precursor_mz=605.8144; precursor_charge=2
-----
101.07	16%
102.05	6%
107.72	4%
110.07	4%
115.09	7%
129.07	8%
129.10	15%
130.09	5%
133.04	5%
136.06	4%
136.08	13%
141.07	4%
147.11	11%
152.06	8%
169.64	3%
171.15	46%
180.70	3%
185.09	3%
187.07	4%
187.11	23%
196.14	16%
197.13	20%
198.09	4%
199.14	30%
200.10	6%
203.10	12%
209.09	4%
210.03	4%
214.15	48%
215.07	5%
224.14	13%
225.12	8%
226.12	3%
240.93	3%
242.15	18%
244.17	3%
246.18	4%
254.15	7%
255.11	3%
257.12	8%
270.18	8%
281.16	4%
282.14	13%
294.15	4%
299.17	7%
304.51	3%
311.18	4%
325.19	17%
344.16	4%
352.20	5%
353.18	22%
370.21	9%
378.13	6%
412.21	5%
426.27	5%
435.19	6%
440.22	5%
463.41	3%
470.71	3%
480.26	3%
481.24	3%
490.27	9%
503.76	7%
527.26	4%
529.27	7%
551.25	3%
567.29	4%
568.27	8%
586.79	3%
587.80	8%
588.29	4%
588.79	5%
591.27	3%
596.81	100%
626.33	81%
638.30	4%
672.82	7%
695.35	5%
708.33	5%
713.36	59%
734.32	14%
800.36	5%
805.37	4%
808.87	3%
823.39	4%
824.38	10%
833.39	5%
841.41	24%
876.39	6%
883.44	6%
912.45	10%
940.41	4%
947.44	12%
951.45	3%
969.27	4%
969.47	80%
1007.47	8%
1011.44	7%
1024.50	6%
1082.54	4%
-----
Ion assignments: 596.81 is precursor-18^2 | 626.33 is y6 | 969.47 is y10 | 713.36 is y7 | 214.15 is a2 | 841.41 is y8 | 187.11 is y2 | 353.18 is b4-17 | 242.15 is b2 | 101.07 is a1 | 282.14 is b3-17 | 224.14 is b2-18 | 912.45 is y9 | 824.38 is y8-17 | 370.21 is b4 | 129.07 is int. GA | 225.12 is b2-17 | 568.27 is b6-17 | 257.12 is int. GAQ | 299.17 is b3 | 529.27 is y5 | 503.76 is b10-18^2 | 102.05 is immonium E | 200.10 is int. AQ | 440.22 is int. PGRE | 352.20 is b4-18 | 412.21 is y8-18^2 | 695.35 is y7-18 | 281.16 is b3-18 | 311.18 is int. PGR | 567.29 is b6-18 | 480.26 is b5-18 | 481.24 is b5-17 | 185.09 is int. SP
Candidate: QLGAQSPGREPA
Posterior probability: 0.99
Mods: none; Chemical formula: C50H83N17O18; Precursor mass error: +3.3 ppm; Explained intensity: 58%; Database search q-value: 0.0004; Protein: Microtubule-associated protein 1B (MAP1B, P46821); Location: 1071-1082; Protein's organism: Homo sapiens; Precursor neutral mass: 1209.614 Da; Specificity: one end was not made by the enzyme; Order not shown by the fragments: Q1-L2, G8-E10, P11-A12

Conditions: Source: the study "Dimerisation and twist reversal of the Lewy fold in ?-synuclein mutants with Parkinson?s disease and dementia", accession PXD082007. Sample species: Homo sapiens. Sample conditions: material: brain; extract: sarkosyl-insoluble fraction; method: label-free LC-MS/MS, Q Exactive Plus. The protease here was trypsin. For these spectra the fragmentation method was HCD.